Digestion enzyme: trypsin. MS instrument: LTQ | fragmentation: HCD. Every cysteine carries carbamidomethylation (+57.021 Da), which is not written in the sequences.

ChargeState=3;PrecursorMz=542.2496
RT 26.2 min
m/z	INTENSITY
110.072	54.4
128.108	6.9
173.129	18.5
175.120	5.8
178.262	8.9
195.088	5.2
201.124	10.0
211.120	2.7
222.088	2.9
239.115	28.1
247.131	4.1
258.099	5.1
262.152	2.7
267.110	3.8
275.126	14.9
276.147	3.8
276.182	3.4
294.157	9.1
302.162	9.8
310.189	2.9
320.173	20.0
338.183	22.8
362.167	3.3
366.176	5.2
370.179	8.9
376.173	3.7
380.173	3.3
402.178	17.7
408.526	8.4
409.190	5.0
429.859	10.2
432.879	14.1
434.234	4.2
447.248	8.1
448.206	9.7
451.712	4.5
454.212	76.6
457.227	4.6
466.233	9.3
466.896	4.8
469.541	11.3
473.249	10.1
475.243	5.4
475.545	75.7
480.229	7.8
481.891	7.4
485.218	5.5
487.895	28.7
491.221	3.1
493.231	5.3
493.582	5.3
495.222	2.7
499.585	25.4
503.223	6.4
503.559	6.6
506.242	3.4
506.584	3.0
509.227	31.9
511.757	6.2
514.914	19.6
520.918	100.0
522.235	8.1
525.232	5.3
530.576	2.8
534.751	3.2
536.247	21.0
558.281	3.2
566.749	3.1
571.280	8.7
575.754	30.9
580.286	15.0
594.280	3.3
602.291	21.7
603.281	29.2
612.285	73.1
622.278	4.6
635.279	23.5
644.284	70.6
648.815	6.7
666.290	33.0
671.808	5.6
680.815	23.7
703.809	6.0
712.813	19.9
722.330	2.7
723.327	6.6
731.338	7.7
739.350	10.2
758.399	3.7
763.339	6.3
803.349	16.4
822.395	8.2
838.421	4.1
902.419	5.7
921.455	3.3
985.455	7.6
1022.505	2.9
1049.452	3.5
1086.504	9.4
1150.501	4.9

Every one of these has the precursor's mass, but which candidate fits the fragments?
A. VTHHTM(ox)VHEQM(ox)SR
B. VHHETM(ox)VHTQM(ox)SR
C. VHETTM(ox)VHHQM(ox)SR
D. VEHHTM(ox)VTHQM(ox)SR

Answer: A (VTHHTM(ox)VHEQM(ox)SR). Matches among the b and y ions: 22 for A, 4 for B, 5 for C and 5 for D.

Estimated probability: 0.99
Marked peaks: 175.120 is y(1) | 262.152 is y(2) | 409.190 is y(3) | 666.290 is y(5) | 803.349 is y(6) | 402.178 is y(6)++ | 902.419 is y(7) | 451.712 is y(7)++ | 1049.452 is y(8) | 525.232 is y(8)++ | 1150.501 is y(9) | 575.754 is y(9)++ | 644.284 is y(10)++ | 429.859 is y(10)+++ | 712.813 is y(11)++ | 475.545 is y(11)+++ | 763.339 is y(12)++ | 509.227 is y(12)+++ | 201.124 is b(2) | 338.183 is b(3) | 475.243 is b(4) | 723.327 is b(6) | 362.167 is b(6)++ | 822.395 is b(7) | 480.229 is b(8)++ | 473.249 is y(4)-CH4SO | 602.291 is y(5)-CH4SO | 739.350 is y(6)-CH4SO | 370.179 is y(6)-CH4SO++ | 838.421 is y(7)-CH4SO | 985.455 is y(8)-CH4SO | 493.231 is y(8)-CH4SO++ | 1086.504 is y(9)-CH4SO | 566.749 is y(9)-H2O++ | 612.285 is y(10)-CH4SO++ | 635.279 is y(10)-H2O++ | 680.815 is y(11)-CH4SO++ | 703.809 is y(11)-H2O++ | 731.338 is y(12)-CH4SO++ | 320.173 is b(3)-H2O | 457.227 is b(4)-H2O | 558.281 is b(5)-H2O | 758.399 is b(7)-CH4SO | 173.129 is a(2) | 310.189 is a(3) | 447.248 is a(4) | 520.918 is parent-CH4SO+++ | 536.247 is parent-H2O+++ | 366.176 is int(VHE) | 376.173 is int(THH) | 485.218 is int(HTM(ox)V) | 110.072 is immonium H